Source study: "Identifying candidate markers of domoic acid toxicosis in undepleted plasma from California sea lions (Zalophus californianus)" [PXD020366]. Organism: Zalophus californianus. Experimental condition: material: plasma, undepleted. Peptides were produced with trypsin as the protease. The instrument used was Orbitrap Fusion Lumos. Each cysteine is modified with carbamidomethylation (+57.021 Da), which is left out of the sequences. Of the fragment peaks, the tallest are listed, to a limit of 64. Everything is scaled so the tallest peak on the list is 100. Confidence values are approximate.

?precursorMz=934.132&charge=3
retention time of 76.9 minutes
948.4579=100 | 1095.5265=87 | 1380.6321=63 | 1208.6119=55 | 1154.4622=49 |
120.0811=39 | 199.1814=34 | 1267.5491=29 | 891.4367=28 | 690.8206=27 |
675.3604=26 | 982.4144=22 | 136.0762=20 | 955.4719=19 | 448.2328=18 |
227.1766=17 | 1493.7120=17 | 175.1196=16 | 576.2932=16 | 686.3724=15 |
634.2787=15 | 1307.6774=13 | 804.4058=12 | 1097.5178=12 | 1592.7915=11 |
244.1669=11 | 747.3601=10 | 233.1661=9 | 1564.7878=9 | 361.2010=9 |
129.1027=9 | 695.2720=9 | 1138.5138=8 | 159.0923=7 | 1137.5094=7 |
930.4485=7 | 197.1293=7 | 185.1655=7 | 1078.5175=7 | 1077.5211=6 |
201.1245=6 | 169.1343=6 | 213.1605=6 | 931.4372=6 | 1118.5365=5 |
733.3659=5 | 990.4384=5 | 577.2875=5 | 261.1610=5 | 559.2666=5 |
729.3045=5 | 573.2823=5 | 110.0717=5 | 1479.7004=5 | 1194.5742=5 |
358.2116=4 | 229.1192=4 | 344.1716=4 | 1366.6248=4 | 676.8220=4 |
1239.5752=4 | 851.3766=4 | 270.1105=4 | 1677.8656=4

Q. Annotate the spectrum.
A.
y1+ +R 175.1196
y2+ +W 361.2010
y3+ +S 448.2328
y4+ +Q 576.2932
y5+ +V 675.3604
y6+ +E 804.4058
y7+ +S 891.4367
y8+ +G 948.4579
y9+ +F 1095.5265
y10+ +L 1208.6119
y11+ +V 1307.6774
b2+ +IL 227.1766
b6+ 686.3724
b9+ +PGD 955.4719
b10+ +Y 1118.5365
b12+ +FD 1380.6321
b12++ 690.8206
b13+ +L 1493.7120
b13++ 747.3601
b14+ +V 1592.7915
y2-NH3+ 344.1716
y4-NH3+ 559.2666
y8-H2O+ 930.4485
y8-NH3+ 931.4372
y9-H2O+ 1077.5211
a2+ 199.1814
a14+ 1564.7878
internal-LV-CO 185.1655
internal-DL-CO 201.1245
internal-LV 213.1605
internal-DL 229.1192
internal-LF-CO 233.1661
internal-LF 261.1610
internal-PGD 270.1105
internal-PGDYFD 695.2720
F immonium 120.0811
Y immonium 136.0762
W immonium 159.0923
y9-H2O+ isotope 1078.5175

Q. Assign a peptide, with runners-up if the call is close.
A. ILGDMRPGDYFDLVLFGSEVQSWR
Probability correct: 99%
Also possible: none

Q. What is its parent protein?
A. Inter-alpha-trypsin inhibitor heavy chain H1 (ITIH1, A0A6J2CEM9), residues 328 to 351.

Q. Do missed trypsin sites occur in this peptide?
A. None present.

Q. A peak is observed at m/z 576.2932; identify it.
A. m/z 576.2932, ion y4+, the last 4 residues (QSWR), charge 1+.

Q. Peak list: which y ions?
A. y1, y2, y3, y4, y5, y6, y7, y8, y9, y10 and y11.